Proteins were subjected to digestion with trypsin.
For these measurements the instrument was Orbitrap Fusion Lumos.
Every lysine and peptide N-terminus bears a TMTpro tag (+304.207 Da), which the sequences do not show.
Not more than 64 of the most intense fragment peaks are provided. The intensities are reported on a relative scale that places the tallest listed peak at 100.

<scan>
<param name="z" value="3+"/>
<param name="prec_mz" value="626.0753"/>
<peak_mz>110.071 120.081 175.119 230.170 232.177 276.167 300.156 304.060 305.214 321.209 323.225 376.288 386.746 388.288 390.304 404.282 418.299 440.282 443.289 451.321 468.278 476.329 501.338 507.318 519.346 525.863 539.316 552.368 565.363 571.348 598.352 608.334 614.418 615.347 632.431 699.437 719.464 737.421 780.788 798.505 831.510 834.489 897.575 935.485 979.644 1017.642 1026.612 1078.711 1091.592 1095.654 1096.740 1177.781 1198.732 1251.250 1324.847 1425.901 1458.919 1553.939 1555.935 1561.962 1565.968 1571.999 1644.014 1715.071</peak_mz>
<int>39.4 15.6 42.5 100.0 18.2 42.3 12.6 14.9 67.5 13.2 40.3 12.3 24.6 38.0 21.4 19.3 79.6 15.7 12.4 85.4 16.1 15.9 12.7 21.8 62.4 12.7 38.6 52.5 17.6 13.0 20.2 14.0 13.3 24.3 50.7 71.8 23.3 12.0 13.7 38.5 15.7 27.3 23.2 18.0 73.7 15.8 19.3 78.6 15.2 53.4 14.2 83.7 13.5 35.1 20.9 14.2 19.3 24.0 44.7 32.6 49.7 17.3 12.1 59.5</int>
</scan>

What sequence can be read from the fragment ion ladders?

The precursor has m/z 626.0753 and charge 3+, which gives a neutral mass of 1875.204 Da.

Take water plus a proton (19.018) as the start and read the y series from the C-terminus:
y1 451.321: +432.303 = K(+304.21)
y2 552.368: +101.047 = T
y3 699.437: +147.069 = F
y4 798.505: +99.068 = V
y5 897.575: +99.070 = V
y6 1026.612: +129.037 = E
y7 1458.919: +432.307 = K(+304.21)
Whole peptide (MH+) minus the last y ion: 417.29 = L/I with the terminal +304.21

b series, N-terminal end first, starting from the mass of a proton (1.007):
b1 418.299: +417.292 = L/I with the terminal +304.21
b3 979.644: +561.345 = a gap consistent with E + K(+304.21)
b4 1078.711: +99.067 = V
b5 1177.781: +99.070 = V
b6 1324.847: +147.066 = F
b7 1425.901: +101.054 = T
Going from the last b ion to the whole peptide (MH+ minus water): 432.30 = K(+304.21)

The peptide that matches is LKEVVFTK, with a calculated mass of 1875.202 Da. Note that the steps do not separate L from I.

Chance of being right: 0.99
Peak assignments: {"451.321": "y1", "1177.781": "b5", "418.299": "b1", "1078.711": "b4", "979.644": "b3", "699.437": "y3", "305.214": "intact tag", "552.368": "y2", "798.505": "y4", "897.575": "y5", "390.304": "a1", "1324.847": "b6", "1458.919": "y7", "1026.612": "y6", "440.282": "y5-H2O²⁺", "120.081": "immonium F", "1425.901": "b7"}